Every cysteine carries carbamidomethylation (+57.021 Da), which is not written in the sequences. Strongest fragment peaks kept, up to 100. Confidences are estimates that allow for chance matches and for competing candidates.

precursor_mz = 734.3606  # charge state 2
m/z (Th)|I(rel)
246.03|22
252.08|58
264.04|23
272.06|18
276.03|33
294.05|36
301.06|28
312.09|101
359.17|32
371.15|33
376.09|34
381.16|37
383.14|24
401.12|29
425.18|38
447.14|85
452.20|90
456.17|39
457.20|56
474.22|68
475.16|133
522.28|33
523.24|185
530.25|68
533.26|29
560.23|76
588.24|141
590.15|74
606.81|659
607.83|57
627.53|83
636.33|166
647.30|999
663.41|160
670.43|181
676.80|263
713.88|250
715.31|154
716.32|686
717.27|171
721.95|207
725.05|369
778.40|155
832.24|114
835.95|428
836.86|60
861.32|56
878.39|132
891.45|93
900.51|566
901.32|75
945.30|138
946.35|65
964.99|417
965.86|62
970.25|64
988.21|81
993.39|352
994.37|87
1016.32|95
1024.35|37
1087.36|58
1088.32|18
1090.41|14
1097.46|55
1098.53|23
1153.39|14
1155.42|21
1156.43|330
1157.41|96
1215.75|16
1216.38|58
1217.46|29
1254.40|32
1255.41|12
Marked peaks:
y2: 252.08
y3: 381.16
y4: 452.20
y5: 523.24
y6: 636.33
y8: 878.39
y9: 993.39
y10: 1156.43
y11^2+: 647.30
b3: 312.09
b4: 475.16
b5: 590.15
b7: 832.24
b8: 945.30
b9: 1016.32
b10: 1087.36
b11: 1216.38
y8-NH3: 861.32
b3-H2O: 294.05
b4-H2O: 457.20
a4: 447.14
p-H2O^2+: 725.05
b8 isotope: 946.35
y9 isotope: 994.37
b10 isotope: 1088.32
y10 isotope: 1157.41
b11 isotope: 1217.46
Rank 1: SSHYDELLAAEAR[Label:13C(6)]
Confidence: confident, 99%
Modifications: a heavy SILAC label on R13
Elemental formula: C56[13C]6H96N18O23
Matched intensity: 41%
Backbone bonds with an ion: 9 of 12
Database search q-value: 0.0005
Observed mass: 1466.707 Da

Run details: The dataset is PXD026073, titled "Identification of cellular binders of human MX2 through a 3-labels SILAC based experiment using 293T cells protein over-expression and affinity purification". In terms of species, the sample is from Homo sapiens. Recorded for this sample: strain: 293T; material: cell lysate; extract: streptavidin affinity purification. The proteins underwent trypsin digestion. The data come from LTQ Orbitrap Velos. Fragment m/z values are accurate only to about 0.5.